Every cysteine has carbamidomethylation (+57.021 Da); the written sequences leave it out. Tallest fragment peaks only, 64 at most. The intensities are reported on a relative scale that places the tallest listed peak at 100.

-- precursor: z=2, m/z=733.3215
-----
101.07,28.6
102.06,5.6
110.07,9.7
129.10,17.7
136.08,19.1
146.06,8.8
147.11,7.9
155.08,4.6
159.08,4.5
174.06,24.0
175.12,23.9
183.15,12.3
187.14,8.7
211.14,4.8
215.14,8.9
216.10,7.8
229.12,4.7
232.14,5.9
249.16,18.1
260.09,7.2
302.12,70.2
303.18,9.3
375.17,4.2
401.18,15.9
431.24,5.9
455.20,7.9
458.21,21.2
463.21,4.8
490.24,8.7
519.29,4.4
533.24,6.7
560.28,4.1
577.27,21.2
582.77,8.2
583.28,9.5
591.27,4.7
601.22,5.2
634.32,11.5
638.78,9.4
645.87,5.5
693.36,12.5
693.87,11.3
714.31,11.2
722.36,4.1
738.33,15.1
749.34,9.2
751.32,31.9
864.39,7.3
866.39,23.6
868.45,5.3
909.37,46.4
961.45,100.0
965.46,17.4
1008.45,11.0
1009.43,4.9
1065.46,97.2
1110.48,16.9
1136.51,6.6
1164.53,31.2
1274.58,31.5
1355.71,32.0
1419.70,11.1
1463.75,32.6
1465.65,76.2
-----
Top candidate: [Acetyl]-MQVGVCDDESKR
Certainty: confident
Lower-ranked matches: none in contention
Molecular formula: C57H96N18O23S2
Share of listed intensity explained: 49%
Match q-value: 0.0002
Peak labels:
  101.07 immonium Q
  102.06 immonium E
  146.06 a(1)
  174.06 b(1)
  175.12 y(1)
  302.12 b(2)
  401.18 b(3)
  455.20 y(7)^2
  458.21 b(4)
  519.29 y(4)
  533.24 y(9)^2
  582.77 y(10)^2
  583.28 y(10)^2 13C
  634.32 y(5)
  749.34 y(6)
  909.37 y(7)
  1008.45 y(8)
  1065.46 y(9)
  1164.53 y(10)
  1274.58 y(11)-18
  1465.65 prec

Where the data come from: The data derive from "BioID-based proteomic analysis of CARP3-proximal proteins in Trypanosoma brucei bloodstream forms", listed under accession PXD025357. Organism: Trypanosoma brucei. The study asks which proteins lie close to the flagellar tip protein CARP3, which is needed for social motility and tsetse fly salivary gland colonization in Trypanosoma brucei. Sample details: material: cells; time: bloodstream form. The proteins underwent trypsin digestion. What were the spectra measured on? Q Exactive. Fragments with a clear isotope pattern were recalculated as singly charged ions.